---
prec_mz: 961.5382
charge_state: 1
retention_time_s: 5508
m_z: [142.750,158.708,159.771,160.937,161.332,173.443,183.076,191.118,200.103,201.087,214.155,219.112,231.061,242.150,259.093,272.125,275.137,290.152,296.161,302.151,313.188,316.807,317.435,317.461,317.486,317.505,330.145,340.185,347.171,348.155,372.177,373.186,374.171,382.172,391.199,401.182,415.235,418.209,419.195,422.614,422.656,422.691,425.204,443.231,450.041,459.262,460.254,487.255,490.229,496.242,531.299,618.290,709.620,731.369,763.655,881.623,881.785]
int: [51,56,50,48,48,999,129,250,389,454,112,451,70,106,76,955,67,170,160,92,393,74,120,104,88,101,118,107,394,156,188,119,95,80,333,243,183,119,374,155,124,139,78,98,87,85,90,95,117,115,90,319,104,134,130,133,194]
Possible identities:
1. AEAFAQLLV: confident
Mods: none
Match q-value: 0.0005
Protein: Basement membrane-specific heparan sulfate proteoglycan core protein (HSPG2, P98160)
Protein positions: 3374-3382
Measured neutral mass: 960.531 Da
Residues the ladder does not order: A1-E2, L8-V9
Peak assignments: 272.125 is b3; 201.087 is b2; 347.171 is internal FAQ; 313.188 is internal AQL; 419.195 is b4; 391.199 is a4; 618.290 is b6; 401.182 is b4-H2O; 290.152 is internal AFA; 348.155 is internal EAF; 731.369 is b7; 418.209 is internal AFAQ; 330.145 is internal EAF-H2O; 490.229 is b5; 460.254 is internal FAQL

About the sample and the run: Derived from Homo sapiens. There was no protease digestion in this experiment. Acquisition instrument: Orbitrap Fusion.